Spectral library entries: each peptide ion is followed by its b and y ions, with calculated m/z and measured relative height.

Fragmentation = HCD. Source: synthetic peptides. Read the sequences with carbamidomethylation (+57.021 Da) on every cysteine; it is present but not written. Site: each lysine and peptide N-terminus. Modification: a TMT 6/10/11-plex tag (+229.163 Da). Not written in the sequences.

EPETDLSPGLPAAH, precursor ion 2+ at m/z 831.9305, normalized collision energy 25
156.077  549 (y1)
227.114  200 (y2)
298.151  20 (y3)
359.213  250 (b1)
395.204  999 (y4)
508.288  40 (y5)
565.309  20 (y6)
585.308  40 (b3)
652.828  10 (y13^2)
662.362  260 (y7)
686.356  20 (b4)
749.394  40 (y8)
801.383  170 (b5)
862.478  80 (y9)
914.467  100 (b6)
1001.499  340 (b7)
1078.553  10 (y11)
1155.573  70 (b9)
1268.657  450 (b10)
1304.648  80 (y13)
1436.747  50 (b12)
1507.784  150 (b13)

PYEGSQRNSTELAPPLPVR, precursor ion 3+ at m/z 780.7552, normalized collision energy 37
175.119  726 (y1)
339.719  227 (y6^2)
371.240  272 (y3)
490.286  136 (b2)
524.275  136 (b7^2)
581.296  45 (b8^2)
581.377  182 (y5)
619.329  227 (b3)
675.336  91 (b10^2)
678.430  999 (y6)
739.857  636 (b11^2)
749.467  363 (y7)
763.382  136 (b5)
796.399  409 (b12^2)
831.918  999 (b13^2)
861.468  409 (y16^2)
862.551  318 (y8)
880.444  182 (b14^2)
891.441  136 (b6)
925.990  91 (y17^2)
985.513  182 (b16^2)
991.594  91 (y9)
1007.521  182 (y18^2)
1083.573  227 (b18^2)
1179.673  91 (y11)
1293.716  91 (y12)

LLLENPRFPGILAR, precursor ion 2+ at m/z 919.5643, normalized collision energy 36
175.119  955 (y1)
246.156  133 (y2)
343.254  999 (b1)
456.338  688 (b2)
513.814  133 (y9^2)
569.422  266 (b3)
570.835  488 (y10^2)
626.398  311 (y6)
698.465  577 (b4)
740.448  222 (b11^2)
748.441  311 (y13^2)
773.467  311 (y7)
796.990  178 (b12^2)
812.508  955 (b5)
832.508  266 (b13^2)
1026.621  178 (y9)
1065.662  244 (b7)
1140.664  200 (y10)
1212.730  222 (b8)
1366.804  155 (b10)
1382.790  200 (y12)
1664.010  444 (b13)

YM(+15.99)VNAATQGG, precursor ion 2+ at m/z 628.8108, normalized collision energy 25
261.119  432 (y3)
362.167  247 (y4)
433.204  37 (y5)
540.269  148 (b2)
639.337  160 (b3)
753.380  382 (b4)
824.417  604 (b5)
895.455  999 (b6)
996.502  580 (b7)

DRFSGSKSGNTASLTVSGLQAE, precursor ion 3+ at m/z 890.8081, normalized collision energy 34
148.060  538 (y1)
219.098  230 (y2)
345.197  692 (b1)
347.156  77 (y3)
662.375  77 (b8^2)
747.907  154 (b10^2)
798.431  230 (b11^2)
833.949  461 (b12^2)
877.465  999 (b13^2)
934.007  615 (b14^2)
984.531  768 (b15^2)
1034.065  307 (b16^2)
1077.581  384 (b17^2)
1106.092  615 (b18^2)
1162.634  77 (b19^2)

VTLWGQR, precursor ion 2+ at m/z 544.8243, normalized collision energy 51
175.119  829 (y1)
303.178  60 (y2)
329.239  719 (b1)
360.199  140 (y3)
430.286  999 (b2)
543.370  260 (b3)
546.278  90 (y4)
659.362  30 (y5)
729.450  20 (b4)
760.410  30 (y6)
786.471  10 (b5)

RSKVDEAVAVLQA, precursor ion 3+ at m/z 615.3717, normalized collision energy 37
218.114  50 (y2)
331.198  20 (y3)
522.832  200 (b5^2)
587.353  70 (b6^2)
622.872  190 (b7^2)
672.406  390 (b8^2)
707.925  999 (b9^2)
757.459  360 (b10^2)
814.001  40 (b11^2)
1414.842  10 (b9)

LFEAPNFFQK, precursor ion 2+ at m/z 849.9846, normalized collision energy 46
343.254  999 (b1)
376.276  330 (y1)
490.323  569 (b2)
504.334  190 (y2)
619.365  799 (b3)
651.403  120 (y3)
690.402  250 (b4)
787.455  20 (b5)
798.471  60 (y4)
901.498  60 (b6)
912.514  20 (y5)
1009.567  50 (y6)
1048.567  10 (b7)
1080.604  10 (y7)

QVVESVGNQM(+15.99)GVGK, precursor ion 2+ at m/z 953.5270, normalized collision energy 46
358.229  999 (b1)
376.276  110 (y1)
433.297  240 (y2)
457.297  519 (b2)
532.366  60 (y3)
556.366  250 (b3)
589.387  120 (y4)
685.408  260 (b4)
772.440  160 (b5)
871.509  30 (b6)
928.530  40 (b7)
1042.573  30 (b8)

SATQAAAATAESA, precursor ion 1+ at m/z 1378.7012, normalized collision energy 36
317.202  170 (b1)
388.239  270 (b2)
489.287  390 (b3)
617.346  759 (b4)
688.383  899 (b5)
759.420  999 (b6)
830.457  719 (b7)
901.494  390 (b8)
1002.542  160 (b9)
1073.579  40 (b10)
1202.621  30 (b11)